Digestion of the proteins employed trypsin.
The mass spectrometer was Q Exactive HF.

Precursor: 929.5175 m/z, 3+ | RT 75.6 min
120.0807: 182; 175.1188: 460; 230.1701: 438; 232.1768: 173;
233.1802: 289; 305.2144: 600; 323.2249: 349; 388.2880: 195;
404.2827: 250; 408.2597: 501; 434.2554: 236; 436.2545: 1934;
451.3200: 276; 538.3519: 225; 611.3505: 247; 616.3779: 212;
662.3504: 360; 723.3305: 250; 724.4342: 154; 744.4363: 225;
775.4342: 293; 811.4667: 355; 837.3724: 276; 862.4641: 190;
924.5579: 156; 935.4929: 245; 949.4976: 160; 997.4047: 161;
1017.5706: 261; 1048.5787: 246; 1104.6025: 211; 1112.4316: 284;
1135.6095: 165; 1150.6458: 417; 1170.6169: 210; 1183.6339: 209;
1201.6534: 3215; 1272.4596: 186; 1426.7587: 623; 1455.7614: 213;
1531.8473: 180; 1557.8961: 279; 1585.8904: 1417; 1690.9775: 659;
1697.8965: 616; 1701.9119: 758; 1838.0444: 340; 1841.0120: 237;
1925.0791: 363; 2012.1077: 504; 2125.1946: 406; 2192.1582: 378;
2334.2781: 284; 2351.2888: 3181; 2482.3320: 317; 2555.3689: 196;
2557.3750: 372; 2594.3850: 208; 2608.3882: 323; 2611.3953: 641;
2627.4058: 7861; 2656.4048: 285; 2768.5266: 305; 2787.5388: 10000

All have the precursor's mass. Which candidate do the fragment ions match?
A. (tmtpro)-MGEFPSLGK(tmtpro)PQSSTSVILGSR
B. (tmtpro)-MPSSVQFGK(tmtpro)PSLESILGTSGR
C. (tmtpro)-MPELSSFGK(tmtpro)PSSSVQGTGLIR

Choose C, (tmtpro)-MPELSSFGK(tmtpro)PSSSVQGTGLIR.

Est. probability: 0.99
What each peak is: 120.0807 is imm(F), 175.1188 is y1, 305.2144 is intact tag, 408.2597 is a1, 436.2545 is b1, 616.3779 is y6, 662.3504 is b3, 724.4342 is SFGK(tmtpro) internal, 744.4363 is y7, 775.4342 is b4, 862.4641 is b5, 949.4976 is b6, 1017.5706 is y10, 1104.6025 is y11, 1183.6339 is y12-H2O, 1201.6534 is y12, 1557.8961 is a9, 1585.8904 is b9, 1690.9775 is y14, 1838.0444 is y15, 1925.0791 is y16, 2012.1077 is y17, 2125.1946 is y18, 2334.2781 is y20-NH3, 2351.2888 is y20, 2482.3320 is b19-NH3